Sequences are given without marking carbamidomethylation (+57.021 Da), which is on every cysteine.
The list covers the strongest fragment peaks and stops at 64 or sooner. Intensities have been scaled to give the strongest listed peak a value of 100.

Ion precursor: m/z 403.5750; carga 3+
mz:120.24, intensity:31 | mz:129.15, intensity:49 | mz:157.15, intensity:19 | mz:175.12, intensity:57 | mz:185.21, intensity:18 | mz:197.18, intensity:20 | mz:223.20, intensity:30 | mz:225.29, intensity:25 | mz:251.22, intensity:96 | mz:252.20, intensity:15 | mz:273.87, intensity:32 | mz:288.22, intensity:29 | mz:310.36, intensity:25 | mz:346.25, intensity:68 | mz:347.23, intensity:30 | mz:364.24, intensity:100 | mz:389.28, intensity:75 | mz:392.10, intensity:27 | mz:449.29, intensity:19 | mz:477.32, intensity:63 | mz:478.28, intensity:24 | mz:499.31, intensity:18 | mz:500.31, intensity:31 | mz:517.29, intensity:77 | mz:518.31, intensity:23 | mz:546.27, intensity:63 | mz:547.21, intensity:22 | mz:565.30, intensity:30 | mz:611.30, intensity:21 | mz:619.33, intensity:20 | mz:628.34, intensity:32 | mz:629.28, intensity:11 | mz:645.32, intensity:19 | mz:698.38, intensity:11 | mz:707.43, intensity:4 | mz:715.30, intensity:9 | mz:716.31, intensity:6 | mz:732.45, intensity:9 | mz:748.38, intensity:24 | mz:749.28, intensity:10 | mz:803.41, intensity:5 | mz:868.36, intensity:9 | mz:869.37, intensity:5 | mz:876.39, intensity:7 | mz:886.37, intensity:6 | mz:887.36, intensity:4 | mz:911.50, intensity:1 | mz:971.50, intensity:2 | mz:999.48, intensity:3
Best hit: HLLISQQTLR [very high]
Elemental formula: C53H93N17O15
Theoretical neutral mass: 1207.7037 Da
Precursor mass error: -0.4 ppm
Share of listed intensity explained: 60%
Bonds covered: 8 of 9
Neutral mass: 1207.703 Da
Stretches of unproven order: H1-L2
Labelled peaks:
  175.12 y1
  288.22 y2
  389.28 y3
  517.29 y4
  645.32 y5
  732.45 y6
  251.22 b2
  364.24 b3
  477.32 b4
  157.15 y1-H2O
  499.31 y4-H2O
  500.31 y4-NH3
  346.25 b3-H2O
  273.87 b5-H2O^2
  803.41 b7-NH3
  223.20 a2
  449.29 a4
  478.28 b4 isotope
  518.31 y4 isotope

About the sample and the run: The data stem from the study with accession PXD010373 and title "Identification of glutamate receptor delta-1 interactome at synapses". The sample material stems from Mus musculus. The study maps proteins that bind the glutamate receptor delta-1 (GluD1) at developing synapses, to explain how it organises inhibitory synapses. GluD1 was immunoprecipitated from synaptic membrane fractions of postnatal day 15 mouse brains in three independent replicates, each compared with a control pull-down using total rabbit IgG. The sample: strain: Swiss; material: brain synaptic membrane fraction; time: postnatal day 15; extract: immunoprecipitation, on-bead tryptic digest. Enzyme used for proteolysis: trypsin. For these measurements the instrument was Orbitrap Fusion Lumos and fragmentation was done by HCD. Fragment tolerance: 0.5 m/z.